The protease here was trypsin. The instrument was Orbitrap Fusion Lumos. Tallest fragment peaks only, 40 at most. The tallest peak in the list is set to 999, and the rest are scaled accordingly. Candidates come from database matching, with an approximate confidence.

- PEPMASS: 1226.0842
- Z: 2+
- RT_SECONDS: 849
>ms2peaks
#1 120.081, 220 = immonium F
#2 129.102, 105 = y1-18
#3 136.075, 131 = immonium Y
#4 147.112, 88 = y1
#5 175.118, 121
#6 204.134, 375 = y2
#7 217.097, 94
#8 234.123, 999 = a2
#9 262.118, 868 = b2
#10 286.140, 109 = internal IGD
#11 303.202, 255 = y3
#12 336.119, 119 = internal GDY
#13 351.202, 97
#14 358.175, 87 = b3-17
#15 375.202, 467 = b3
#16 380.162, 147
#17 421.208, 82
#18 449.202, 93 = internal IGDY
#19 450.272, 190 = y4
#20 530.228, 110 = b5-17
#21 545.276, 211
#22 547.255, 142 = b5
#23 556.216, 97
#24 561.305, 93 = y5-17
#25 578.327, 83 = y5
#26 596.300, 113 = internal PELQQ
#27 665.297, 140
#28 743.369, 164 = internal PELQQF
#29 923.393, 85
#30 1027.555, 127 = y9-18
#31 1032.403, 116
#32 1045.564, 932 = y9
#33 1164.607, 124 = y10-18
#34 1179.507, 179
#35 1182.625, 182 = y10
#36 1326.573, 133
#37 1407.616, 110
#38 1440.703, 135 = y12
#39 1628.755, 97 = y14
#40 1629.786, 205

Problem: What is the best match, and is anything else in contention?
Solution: NFIGDYIGMEEHPELQQFVGK
Certainty: confident, 99%